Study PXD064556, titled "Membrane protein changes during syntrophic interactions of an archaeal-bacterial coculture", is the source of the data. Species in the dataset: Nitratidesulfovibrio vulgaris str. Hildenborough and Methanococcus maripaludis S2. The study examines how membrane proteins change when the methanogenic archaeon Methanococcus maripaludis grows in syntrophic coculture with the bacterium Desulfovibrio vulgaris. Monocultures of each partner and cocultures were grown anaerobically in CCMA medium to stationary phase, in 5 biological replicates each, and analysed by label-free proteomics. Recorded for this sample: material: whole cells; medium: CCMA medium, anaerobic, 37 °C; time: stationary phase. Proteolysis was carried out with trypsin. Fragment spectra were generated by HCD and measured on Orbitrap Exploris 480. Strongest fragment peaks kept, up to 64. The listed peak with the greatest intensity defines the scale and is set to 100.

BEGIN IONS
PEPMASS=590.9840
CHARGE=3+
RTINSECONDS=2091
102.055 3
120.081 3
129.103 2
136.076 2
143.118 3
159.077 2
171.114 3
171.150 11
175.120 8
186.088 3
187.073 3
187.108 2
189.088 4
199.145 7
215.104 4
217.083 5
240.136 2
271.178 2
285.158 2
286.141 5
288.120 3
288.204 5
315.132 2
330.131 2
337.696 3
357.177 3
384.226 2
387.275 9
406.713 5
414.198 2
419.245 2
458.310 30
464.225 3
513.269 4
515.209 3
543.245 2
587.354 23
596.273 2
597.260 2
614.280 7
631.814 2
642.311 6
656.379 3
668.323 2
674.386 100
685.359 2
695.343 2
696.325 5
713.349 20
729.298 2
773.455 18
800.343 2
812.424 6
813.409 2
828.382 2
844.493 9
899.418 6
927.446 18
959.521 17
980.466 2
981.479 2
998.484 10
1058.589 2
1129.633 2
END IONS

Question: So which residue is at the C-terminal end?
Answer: That is arginine (R).

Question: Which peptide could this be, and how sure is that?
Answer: VVGQEEAVDAVSEAVLR
Match confidence: very high
Next best: none found

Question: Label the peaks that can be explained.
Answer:
* 102.055 = immonium E
* 143.118 = AV-CO internal
* 159.077 = DA-CO internal
* 171.114 = AV internal
* 171.150 = a2
* 175.120 = y1
* 186.088 = GQ internal
* 187.073 = DA internal
* 187.108 = VS internal
* 189.088 = SE-CO internal
* 199.145 = b2
* 215.104 = VD internal
* 217.083 = SE internal
* 271.178 = y2-NH3
* 285.158 = VGQ internal
* 286.141 = AVD internal
* 288.120 = SEA internal
* 288.204 = y2
* 315.132 = GQE internal
* 330.131 = EEA internal
* 337.696 = y6²⁺
* 357.177 = AVDA internal
* 384.226 = b4
* 387.275 = y3
* 414.198 = VGQE internal
* 458.310 = y4
* 513.269 = b5
* 587.354 = y5
* 642.311 = b6
* 656.379 = y6-H2O
* 674.386 = y6
* 685.359 = y13-H2O²⁺
* 695.343 = b7-H2O
* 696.325 = b7-NH3
* 713.349 = b7
* 773.455 = y7
* 812.424 = b8
* 844.493 = y8
* 927.446 = b9
* 959.521 = y9
* 980.466 = b10-H2O
* 998.484 = b10
* 1058.589 = y10
* 1129.633 = y11

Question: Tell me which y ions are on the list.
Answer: y1, y2, y3, y4, y5, y6, y7, y8, y9, y10 and y11.

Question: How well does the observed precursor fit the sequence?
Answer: +8.0 ppm, based on a calculated m/z of 590.9793.

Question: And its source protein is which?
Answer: Chaperone protein ClpB (clpB, Q72AW6, Nitratidesulfovibrio vulgaris), residues 575 to 591.